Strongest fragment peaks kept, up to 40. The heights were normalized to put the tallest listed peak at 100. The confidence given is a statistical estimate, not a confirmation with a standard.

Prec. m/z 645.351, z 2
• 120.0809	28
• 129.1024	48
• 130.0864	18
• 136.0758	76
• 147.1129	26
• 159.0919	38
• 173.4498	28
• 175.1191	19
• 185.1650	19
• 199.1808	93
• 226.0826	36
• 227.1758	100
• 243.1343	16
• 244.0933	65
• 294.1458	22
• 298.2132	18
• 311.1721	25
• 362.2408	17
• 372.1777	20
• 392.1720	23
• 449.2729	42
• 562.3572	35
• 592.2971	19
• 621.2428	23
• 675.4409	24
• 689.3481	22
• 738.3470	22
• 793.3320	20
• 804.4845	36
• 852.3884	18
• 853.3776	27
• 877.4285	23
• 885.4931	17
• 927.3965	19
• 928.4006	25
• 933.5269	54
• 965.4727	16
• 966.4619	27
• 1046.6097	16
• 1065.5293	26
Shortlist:
#1 ENIEEIISSKK (prob. 0.99)
Modifications: none; Formula: C55H96N14O21; Calculated mass: 1288.6874 Da; Matched intensity: 35%; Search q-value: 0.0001; Species: Fusobacterium nucleatum
Fragment annotation: 147.11 -> y1 +K; 362.24 -> y3 +SK; 449.27 -> y4 +S; 562.36 -> y5 +I; 675.44 -> y6 +I; 804.48 -> y7 +E; 933.53 -> y8 +E; 1046.61 -> y9 +I; 244.09 -> b2 +EN; 129.10 -> y1-H2O; 130.09 -> y1-NH3; 226.08 -> b2-H2O; 372.18 -> IEE internal

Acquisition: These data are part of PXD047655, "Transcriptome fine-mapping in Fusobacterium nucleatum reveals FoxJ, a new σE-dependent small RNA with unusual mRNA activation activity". The specimen is from Fusobacterium nucleatum subsp. nucleatum ATCC 23726. The sample: strain: ATCC 23726; material: cells; genome: NZ_CP028109.1. Cleavage enzyme: trypsin. Fragmentation: HCD; instrument: Orbitrap Fusion.